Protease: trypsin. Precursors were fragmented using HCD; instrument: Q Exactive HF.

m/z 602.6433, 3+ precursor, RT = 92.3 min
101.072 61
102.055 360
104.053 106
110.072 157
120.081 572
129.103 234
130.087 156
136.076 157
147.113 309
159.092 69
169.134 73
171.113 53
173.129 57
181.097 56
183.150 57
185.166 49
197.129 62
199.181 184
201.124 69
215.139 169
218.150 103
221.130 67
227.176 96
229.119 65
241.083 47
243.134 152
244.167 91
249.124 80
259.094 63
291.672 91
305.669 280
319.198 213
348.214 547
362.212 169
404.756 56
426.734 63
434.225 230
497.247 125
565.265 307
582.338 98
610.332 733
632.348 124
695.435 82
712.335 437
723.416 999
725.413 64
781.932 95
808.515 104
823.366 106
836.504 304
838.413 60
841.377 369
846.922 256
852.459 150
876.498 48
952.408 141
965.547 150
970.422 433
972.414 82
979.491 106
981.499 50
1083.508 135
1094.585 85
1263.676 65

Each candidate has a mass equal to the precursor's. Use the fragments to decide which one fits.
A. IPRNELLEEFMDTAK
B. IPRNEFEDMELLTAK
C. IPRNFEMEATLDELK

IPRNELLEEFMDTAK, labeled A. Matched b and y ions per candidate: 17 for A, 6 for B and 2 for C.

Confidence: confident
Marked peaks: immonium E at 102.055; immonium M at 104.053; immonium F at 120.081; y1-H2O at 129.103; y1-NH3 at 130.087; y1 at 147.113; a2 at 183.150; internal LL-CO at 199.181; y2-NH3 at 201.124; internal EL-CO at 215.139; y2 at 218.150; internal LL at 227.176; internal EE-H2O at 241.083; internal EL at 243.134; internal EE at 259.094; b5^2 at 305.669; y3 at 319.198; b6^2 at 362.212; y4 at 434.225; internal PRNE at 497.247; y5 at 565.265; a5 at 582.338; b5 at 610.332; y6 at 712.335; b6 at 723.416; y7-H2O at 823.366; b7 at 836.504; y14-NH3^2 at 838.413; y7 at 841.377; y14^2 at 846.922; y8-H2O at 952.408; b8 at 965.547; y8 at 970.422; y9 at 1083.508; b9 at 1094.585